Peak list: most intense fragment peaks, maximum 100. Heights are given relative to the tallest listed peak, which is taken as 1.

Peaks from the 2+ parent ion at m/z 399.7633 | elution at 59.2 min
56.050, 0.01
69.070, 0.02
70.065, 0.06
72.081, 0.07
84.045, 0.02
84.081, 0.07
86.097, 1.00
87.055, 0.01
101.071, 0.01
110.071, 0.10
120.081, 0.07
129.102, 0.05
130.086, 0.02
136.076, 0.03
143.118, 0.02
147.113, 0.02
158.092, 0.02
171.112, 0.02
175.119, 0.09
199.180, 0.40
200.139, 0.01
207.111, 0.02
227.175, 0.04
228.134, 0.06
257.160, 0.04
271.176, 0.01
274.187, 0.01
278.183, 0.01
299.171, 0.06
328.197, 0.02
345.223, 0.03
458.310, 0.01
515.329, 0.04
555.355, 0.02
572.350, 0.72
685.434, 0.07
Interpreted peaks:
175.119 → y_1
274.187 → y_2
345.223 → y_3
458.310 → y_4
515.329 → y_5
572.350 → y_6
685.434 → y_7
227.175 → b_2
158.092 → y_1-NH3
257.160 → y_2-NH3
328.197 → y_3-NH3
199.180 → a_2
143.118 → int(IG-CO)
171.112 → int(IG)
228.134 → int(IGG)
299.171 → int(GGLA)
72.081 → Imm-V
86.097 → Imm-L/I
Peptide matches:
- LIGGLAVR - high
Molecular formula: C36H67N11O9
Theoretical neutral mass: 797.5123 Da
Matched intensity: 82%
Bond coverage: 7 of 7
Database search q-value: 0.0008
Taxon: Mytilus edulis
Precursor neutral mass: 797.512 Da
Order not fixed by the main ion series: none

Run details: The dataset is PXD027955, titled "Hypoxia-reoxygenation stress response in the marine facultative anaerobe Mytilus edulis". The analysed material came from Mytilus edulis. Experimental condition: material: digestive gland mitochondria; extract: phosphoprotein enrichment; treatment: normoxic control. Protease for the digest: trypsin. Spectrometer: Q Exactive.